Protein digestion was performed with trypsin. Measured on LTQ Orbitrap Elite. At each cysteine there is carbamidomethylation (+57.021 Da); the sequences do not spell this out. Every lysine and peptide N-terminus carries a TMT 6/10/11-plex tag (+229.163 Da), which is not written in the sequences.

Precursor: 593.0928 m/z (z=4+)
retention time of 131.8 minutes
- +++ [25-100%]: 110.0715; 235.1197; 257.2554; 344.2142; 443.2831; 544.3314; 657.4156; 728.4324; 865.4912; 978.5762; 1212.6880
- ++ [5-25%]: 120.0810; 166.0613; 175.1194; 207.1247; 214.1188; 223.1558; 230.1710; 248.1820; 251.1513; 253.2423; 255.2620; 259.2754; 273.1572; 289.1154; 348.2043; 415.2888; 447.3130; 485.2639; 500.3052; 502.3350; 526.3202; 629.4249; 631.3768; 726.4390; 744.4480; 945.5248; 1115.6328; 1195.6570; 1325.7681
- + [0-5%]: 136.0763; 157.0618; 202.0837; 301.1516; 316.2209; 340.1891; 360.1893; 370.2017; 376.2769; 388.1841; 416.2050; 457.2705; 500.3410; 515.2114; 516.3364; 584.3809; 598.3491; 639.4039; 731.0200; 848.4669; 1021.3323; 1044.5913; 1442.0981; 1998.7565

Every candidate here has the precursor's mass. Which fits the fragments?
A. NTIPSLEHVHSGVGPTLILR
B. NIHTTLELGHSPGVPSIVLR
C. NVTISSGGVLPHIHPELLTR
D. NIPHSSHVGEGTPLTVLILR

Option: C; peptide: NVTISSGGVLPHIHPELLTR. A count of matched b and y ions gives 2 for A, 3 for B, 16 for C and 2 for D.

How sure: 99%
Ions assigned:
110.0715 imm H
175.1194 y(1)
202.0837 internal-SGG
207.1247 internal-PH-CO
214.1188 internal-GGV
223.1558 internal-HI-CO
230.1710 tag ion
235.1197 internal-PH
251.1513 internal-HI
289.1154 internal-SSGG
301.1516 internal-SGGV
316.2209 a(1)
340.1891 internal-PEL
344.2142 b(1)
348.2043 internal-LPH
415.2888 a(2)
443.2831 b(2)
457.2705 internal-ELLT
485.2639 internal-PHIH
502.3350 y(4)
516.3364 a(3)
526.3202 b(3)-H2O
544.3314 b(3)
629.4249 a(4)
631.3768 y(5)
639.4039 b(4)-H2O
657.4156 b(4)
726.4390 b(5)-H2O
728.4324 y(6)
744.4480 b(5)
848.4669 y(7)-NH3
865.4912 y(7)
945.5248 b(8)
978.5762 y(8)
1044.5913 b(9)
1115.6328 y(9)
1195.6570 y(10)-NH3
1212.6880 y(10)
1325.7681 y(11)